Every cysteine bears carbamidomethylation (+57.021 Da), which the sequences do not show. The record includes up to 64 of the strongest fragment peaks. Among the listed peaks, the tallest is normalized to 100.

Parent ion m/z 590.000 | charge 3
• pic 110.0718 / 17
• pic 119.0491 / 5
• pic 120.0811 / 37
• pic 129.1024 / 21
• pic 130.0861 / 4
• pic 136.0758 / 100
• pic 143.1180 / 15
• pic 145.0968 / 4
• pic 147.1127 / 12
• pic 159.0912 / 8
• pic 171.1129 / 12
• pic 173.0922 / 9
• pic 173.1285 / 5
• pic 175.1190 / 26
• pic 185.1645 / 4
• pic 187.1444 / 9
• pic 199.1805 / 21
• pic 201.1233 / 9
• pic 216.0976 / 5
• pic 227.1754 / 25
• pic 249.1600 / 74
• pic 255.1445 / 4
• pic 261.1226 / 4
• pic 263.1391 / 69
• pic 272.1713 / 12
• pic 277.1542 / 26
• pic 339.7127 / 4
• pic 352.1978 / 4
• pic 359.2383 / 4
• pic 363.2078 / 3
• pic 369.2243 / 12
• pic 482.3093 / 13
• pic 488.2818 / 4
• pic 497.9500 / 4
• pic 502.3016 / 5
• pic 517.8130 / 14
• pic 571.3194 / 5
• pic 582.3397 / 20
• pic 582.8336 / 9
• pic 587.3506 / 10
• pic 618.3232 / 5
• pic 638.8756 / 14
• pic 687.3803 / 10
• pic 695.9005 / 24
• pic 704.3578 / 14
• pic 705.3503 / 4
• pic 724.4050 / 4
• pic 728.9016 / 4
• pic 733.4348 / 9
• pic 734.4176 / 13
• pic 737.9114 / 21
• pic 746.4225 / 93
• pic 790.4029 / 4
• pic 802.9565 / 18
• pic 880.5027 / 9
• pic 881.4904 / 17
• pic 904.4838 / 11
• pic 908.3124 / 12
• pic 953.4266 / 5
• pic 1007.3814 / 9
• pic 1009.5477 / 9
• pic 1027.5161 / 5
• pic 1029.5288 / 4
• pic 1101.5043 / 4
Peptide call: YLTNLEVKELRHPR
Confidence: 70%
Close rivals: YITNLEVKELRHPR (30%)
Interpreted peaks (best match):
110.0718	imm H
136.0758	imm Y
175.1190	y1
216.0976	internal-TN
249.1600	a2
255.1445	y2-NH3
272.1713	y2
277.1542	b2
339.7127	y5++
497.9500	y12+++
517.8130	y8++
582.3397	y9++
638.8756	y10++
687.3803	y11-NH3++
695.9005	y11++
737.9114	y12-NH3++
746.4225	y12++
802.9565	y13++

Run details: Origin (species): Homo sapiens. Enzyme: trypsin. Fragmentation was carried out by HCD.